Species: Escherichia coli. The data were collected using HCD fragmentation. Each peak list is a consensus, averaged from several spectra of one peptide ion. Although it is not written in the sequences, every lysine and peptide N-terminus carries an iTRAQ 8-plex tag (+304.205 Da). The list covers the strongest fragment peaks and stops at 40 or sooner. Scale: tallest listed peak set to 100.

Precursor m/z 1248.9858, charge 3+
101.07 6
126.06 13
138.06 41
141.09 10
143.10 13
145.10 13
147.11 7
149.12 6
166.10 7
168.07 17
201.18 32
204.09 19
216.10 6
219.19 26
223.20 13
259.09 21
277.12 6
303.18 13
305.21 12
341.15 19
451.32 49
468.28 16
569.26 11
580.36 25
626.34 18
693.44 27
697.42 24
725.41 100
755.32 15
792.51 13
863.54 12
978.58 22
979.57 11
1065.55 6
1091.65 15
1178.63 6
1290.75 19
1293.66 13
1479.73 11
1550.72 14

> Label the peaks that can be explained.
451.32 is y1, 580.36 is y2, 693.44 is y3, 792.51 is y4, 863.54 is y5, 978.58 is y6, 1091.65 is y7, 1290.75 is y9, 468.28 is b1, 626.34 is b3, 725.41 is b4, 1065.55 is b7, 1178.63 is b8, 1293.66 is b9, 1479.73 is b11, 697.42 is a4, 216.10 is internal-NT, 277.12 is internal-FE, 341.15 is internal-PEN, 569.26 is internal-PENLD, 101.07 is immonium Q, 305.21 is whole tag, 979.57 is y6+i

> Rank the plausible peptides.
YTGVPENLDADAFEQTANTLAQIDAVLEK
Est. probability: 0.99

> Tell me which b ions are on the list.
b1, b3, b4, b7, b8, b9 and b11.

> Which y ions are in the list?
y1, y2, y3, y4, y5, y6, y7 and y9.

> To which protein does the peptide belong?
RutC family protein YoaB (yoaB, P0AEB7), residues 24 to 52.

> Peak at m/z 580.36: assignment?
m/z 580.36 is due to y2, that is, the last 2 residues (EK), charge 1+.